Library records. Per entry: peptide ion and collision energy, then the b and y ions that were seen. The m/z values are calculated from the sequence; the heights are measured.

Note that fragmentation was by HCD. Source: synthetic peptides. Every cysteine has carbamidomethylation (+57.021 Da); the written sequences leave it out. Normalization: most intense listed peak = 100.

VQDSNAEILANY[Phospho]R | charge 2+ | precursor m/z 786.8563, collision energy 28
1) 175.119[6] (y1)
2) 228.134[49] (b2)
3) 343.161[24] (b3)
4) 418.149[10] (y2)
5) 430.193[4] (b4)
6) 532.192[34] (y3)
7) 544.236[4] (b5)
8) 603.229[78] (y4)
9) 615.273[13] (b6)
10) 716.313[92] (y5)
11) 737.322[5] (y12++)
12) 744.316[11] (b7)
13) 829.397[68] (y6)
14) 857.400[4] (b8)
15) 958.439[43] (y7)
16) 1029.476[42] (y8)
17) 1143.519[23] (y9)
18) 1230.551[36] (y10)
19) 1345.578[100] (y11)

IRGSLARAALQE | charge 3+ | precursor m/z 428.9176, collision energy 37
1) 148.060[58] (y1)
2) 270.192[6] (b2)
3) 377.738[47] (b7++)
4) 413.256[31] (b8++)
5) 414.246[7] (b4)
6) 448.775[100] (b9++)
7) 505.317[34] (b10++)
8) 527.330[5] (b5)
9) 569.346[11] (b11++)
10) 598.367[7] (b6)
11) 825.505[1] (b8)
12) 896.542[8] (b9)

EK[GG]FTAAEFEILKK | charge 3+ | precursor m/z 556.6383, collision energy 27
1) 147.113[24] (y1)
2) 251.192[4] (y4++)
3) 275.208[19] (y2)
4) 315.713[3] (y5++)
5) 372.188[13] (b2)
6) 381.693[4] (b6++)
7) 388.292[24] (y3)
8) 389.247[57] (y6++)
9) 453.768[16] (y7++)
10) 489.287[32] (y8++)
11) 501.376[42] (y4)
12) 519.256[6] (b3)
13) 524.805[12] (y9++)
14) 575.329[14] (y10++)
15) 584.269[18] (b9++)
16) 620.304[4] (b4)
17) 630.419[59] (y5)
18) 648.864[65] (y11++)
19) 691.341[17] (b5)
20) 761.401[5] (b12++)
21) 762.378[19] (b6)
22) 777.487[100] (y6)
23) 891.421[25] (b7)
24) 906.529[50] (y7)
25) 977.567[28] (y8)
26) 1038.489[3] (b8)
27) 1048.604[8] (y9)

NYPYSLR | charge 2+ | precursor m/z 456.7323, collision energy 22
1) 278.114[16] (b2)
2) 318.179[38] (y5++)
3) 375.235[2] (y3)
4) 399.711[4] (y6++)
5) 538.298[6] (y4)
6) 635.351[100] (y5)

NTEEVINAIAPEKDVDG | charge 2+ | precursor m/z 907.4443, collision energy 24
1) 191.066[5] (y2)
2) 216.098[23] (b2)
3) 290.135[2] (y3)
4) 345.140[8] (b3)
5) 405.162[1] (y4)
6) 474.183[31] (b4)
7) 533.257[8] (y5)
8) 573.251[35] (b5)
9) 662.299[2] (y6)
10) 686.336[20] (b6)
11) 759.352[100] (y7)
12) 762.881[27] (b14++)
13) 799.899[2] (y15++)
14) 800.378[8] (b7)
15) 812.415[17] (b15++)
16) 830.389[77] (y8)
17) 850.423[1] (y16++)
18) 869.928[13] (b16++)
19) 871.416[31] (b8)
20) 943.473[25] (y9)
21) 984.500[24] (b9)
22) 1014.510[16] (y10)
23) 1055.537[23] (b10)
24) 1128.553[38] (y11)
25) 1241.637[30] (y12)
26) 1340.706[10] (y13)
27) 1469.748[8] (y14)
28) 1524.754[5] (b14)
29) 1598.791[4] (y15)

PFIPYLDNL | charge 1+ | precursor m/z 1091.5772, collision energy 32
1) 245.128[88] (b2)
2) 358.213[35] (b3)
3) 361.172[12] (y3)
4) 455.265[19] (b4)
5) 474.256[11] (y4)
6) 618.329[12] (b5)
7) 734.372[100] (y6)
8) 846.440[9] (b7)
9) 847.456[15] (y7)

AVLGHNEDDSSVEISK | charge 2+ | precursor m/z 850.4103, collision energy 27
1) 147.113[10] (y1)
2) 171.113[13] (b2)
3) 234.145[52] (y2)
4) 284.197[3] (b3)
5) 347.229[27] (y3)
6) 476.271[25] (y4)
7) 478.277[21] (b5)
8) 563.244[6] (b11++)
9) 575.340[4] (y5)
10) 592.320[13] (b6)
11) 612.778[4] (b12++)
12) 662.372[4] (y6)
13) 677.299[17] (b13++)
14) 680.305[57] (y12++)
15) 708.815[62] (y13++)
16) 721.363[11] (b7)
17) 749.404[19] (y7)
18) 765.358[100] (y14++)
19) 777.358[5] (b15++)
20) 814.892[8] (y15++)
21) 836.390[11] (b8)
22) 864.431[13] (y8)
23) 951.417[16] (b9)
24) 979.458[10] (y9)
25) 1038.449[5] (b10)
26) 1108.500[18] (y10)
27) 1125.481[13] (b11)
28) 1222.543[41] (y11)
29) 1224.549[13] (b12)
30) 1353.592[40] (b13)
31) 1359.602[6] (y12)
32) 1416.624[20] (y13)
33) 1466.676[23] (b14)
34) 1529.708[5] (y14)
35) 1553.708[5] (b15)

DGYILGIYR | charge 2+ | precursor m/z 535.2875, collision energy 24
1) 173.056[2] (b2)
2) 175.119[2] (y1)
3) 336.119[47] (b3)
4) 338.182[11] (y2)
5) 367.732[2] (y6++)
6) 449.203[33] (b4)
7) 449.263[6] (y7++)
8) 451.266[6] (y3)
9) 508.288[94] (y4)
10) 562.287[19] (b5)
11) 619.309[3] (b6)
12) 621.372[100] (y5)
13) 732.393[3] (b7)
14) 734.456[41] (y6)
15) 897.519[4] (y7)
16) 954.541[1] (y8)

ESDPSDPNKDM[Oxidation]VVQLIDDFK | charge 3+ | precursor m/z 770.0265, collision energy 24
1) 147.113[5] (y1)
2) 217.082[6] (b2)
3) 294.181[17] (y2)
4) 332.109[12] (b3)
5) 409.208[6] (y3)
6) 439.735[3] (y7++)
7) 489.269[12] (y8++)
8) 524.235[18] (y4)
9) 538.803[2] (y9++)
10) 616.740[17] (b11++)
11) 631.221[10] (b6)
12) 637.319[33] (y5)
13) 666.275[19] (b12++)
14) 715.809[11] (b13++)
15) 733.882[3] (y12++)
16) 750.403[42] (y6)
17) 779.838[11] (b14++)
18) 836.380[9] (b15++)
19) 839.429[100] (y14++)
20) 878.462[72] (y7)
21) 896.943[23] (y15++)
22) 940.459[14] (y16++)
23) 977.530[42] (y8)
24) 988.985[87] (y17++)
25) 1046.499[20] (y18++)
26) 1076.599[9] (y9)
27) 1090.015[3] (y19++)
28) 1331.542[6] (b12)
29) 1338.661[3] (y11)